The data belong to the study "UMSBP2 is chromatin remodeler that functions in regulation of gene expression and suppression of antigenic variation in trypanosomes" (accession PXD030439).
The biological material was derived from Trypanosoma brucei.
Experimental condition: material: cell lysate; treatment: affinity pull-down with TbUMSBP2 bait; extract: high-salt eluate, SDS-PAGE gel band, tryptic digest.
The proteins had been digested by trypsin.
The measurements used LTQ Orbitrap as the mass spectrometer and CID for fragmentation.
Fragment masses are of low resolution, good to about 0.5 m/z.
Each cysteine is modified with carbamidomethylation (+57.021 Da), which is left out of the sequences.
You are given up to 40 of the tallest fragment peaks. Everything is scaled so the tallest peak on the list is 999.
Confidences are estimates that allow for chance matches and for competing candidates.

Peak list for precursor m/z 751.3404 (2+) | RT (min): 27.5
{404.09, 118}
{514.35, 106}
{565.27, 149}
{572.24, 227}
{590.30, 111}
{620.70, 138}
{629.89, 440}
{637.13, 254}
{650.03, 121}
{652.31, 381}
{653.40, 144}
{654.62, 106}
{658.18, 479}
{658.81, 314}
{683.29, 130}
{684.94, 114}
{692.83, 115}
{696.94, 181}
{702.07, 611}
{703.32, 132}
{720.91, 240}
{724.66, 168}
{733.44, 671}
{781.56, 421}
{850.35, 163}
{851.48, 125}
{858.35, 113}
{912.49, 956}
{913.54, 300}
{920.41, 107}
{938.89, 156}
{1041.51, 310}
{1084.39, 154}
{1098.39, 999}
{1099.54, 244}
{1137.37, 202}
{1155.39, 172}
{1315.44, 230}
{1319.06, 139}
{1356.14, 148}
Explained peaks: 1098.39 (y10+) | 912.49 (y8+) | 702.07 (y13++) | 658.18 (y12++) | 629.89 (y11++) | 781.56 (y7+) | 652.31 (y6+) | 1041.51 (y9+) | 913.54 (y8+ M+1) | 1099.54 (y10+ M+1) | 1315.44 (y12+) | 572.24 (b6-H2O+) | 1137.37 (b11-H2O+) | 1155.39 (b11+) | 850.35 (b8+) | 1084.39 (b10+) | 565.27 (y5+) | 653.40 (y6+ M+1) | 404.09 (b4+) | 590.30 (b6+)
Likeliest peptide: VSGCGEMESFATVK
Match probability: 0.99
Theoretical neutral mass: 1500.6589 Da; Mass error: +4.9 ppm; Matched intensity: 66%; From protein: La protein (Tb10.70.5360, Q38C07); Location: 220-233; Observed mass: 1500.666 Da